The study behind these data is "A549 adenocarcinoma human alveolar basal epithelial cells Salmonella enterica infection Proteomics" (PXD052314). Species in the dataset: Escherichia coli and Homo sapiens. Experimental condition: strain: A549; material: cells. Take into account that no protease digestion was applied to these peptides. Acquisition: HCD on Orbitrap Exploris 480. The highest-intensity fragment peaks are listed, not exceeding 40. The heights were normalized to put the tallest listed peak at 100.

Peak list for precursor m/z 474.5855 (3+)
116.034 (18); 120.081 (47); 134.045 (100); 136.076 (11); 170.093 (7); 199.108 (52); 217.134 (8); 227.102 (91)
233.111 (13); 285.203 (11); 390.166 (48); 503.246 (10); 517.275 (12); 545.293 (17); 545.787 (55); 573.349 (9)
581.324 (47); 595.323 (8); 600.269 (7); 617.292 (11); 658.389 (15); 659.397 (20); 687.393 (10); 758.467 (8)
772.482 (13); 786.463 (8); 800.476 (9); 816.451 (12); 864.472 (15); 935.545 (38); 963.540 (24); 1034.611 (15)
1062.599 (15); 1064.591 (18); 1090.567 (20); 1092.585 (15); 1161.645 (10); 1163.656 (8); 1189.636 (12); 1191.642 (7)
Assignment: PEYLNFIRGVVD
Estimated confidence: 99%
Mods: none
Molecular formula: C66H100N16O19
Matched intensity: 62%
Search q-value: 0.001
Observed mass: 1420.735 Da
Order not fixed by the main ion series: P1-E2, I7-R8
What each peak is:
- 116.034: y1-H2O
- 120.081: F immonium
- 134.045: y1
- 136.076: Y immonium
- 199.108: a2
- 227.102: b2
- 233.111: y2
- 390.166: b3
- 503.246: b4
- 517.275: b8++
- 545.787: b9++
- 595.323: b10++
- 600.269: b5-NH3
- 617.292: b5
- 658.389: y6
- 1090.567: b9
- 1161.645: a10
- 1189.636: b10